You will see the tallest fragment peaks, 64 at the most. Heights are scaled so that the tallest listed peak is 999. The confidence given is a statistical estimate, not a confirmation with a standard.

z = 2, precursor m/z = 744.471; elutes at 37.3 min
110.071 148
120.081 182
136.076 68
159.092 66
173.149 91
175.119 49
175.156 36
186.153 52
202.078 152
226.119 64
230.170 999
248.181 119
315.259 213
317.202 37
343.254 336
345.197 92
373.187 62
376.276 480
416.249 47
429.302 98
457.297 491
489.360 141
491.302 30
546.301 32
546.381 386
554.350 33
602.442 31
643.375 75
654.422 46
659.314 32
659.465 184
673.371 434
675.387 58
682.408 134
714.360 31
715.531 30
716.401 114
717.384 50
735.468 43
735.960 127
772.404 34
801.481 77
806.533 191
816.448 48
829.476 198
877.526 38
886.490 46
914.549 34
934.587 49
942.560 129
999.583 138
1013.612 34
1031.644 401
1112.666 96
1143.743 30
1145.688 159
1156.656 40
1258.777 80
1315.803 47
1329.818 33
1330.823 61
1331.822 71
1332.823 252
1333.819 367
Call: (tmt)-LNPQFIGIK(tmt) (0.99)
Explained intensity: 63% | Cleavages seen: 8 of 8 | Observed mass: 1486.927 Da | Peptide ends: one end was not made by the enzyme | Stretches of unproven order: none
Peak annotations:
  120.081 Imm-F
  226.119 internal-PQ
  230.170 intact tag
  315.259 a1+
  343.254 b1+
  373.187 internal-PQF
  376.276 y1+
  429.302 a2+
  457.297 b2+
  489.360 y2+
  546.381 y3+
  554.350 b3+
  659.465 y4+
  682.408 b4+
  735.468 p-H2O++
  735.960 p-NH3++
  801.481 a5+
  806.533 y5+
  829.476 b5+
  934.587 y6+
  942.560 b6+
  999.583 b7+
  1031.644 y7+
  1112.666 b8+
  1145.688 y8+

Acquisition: The material is from Chryseobacterium sp. P567. Sample conditions: strain: WX1; material: cells; time: 24 h; medium: doxycycline degradation medium. The protease used was trypsin. Fragmentation was carried out by HCD, with Orbitrap Exploris 480 as the instrument.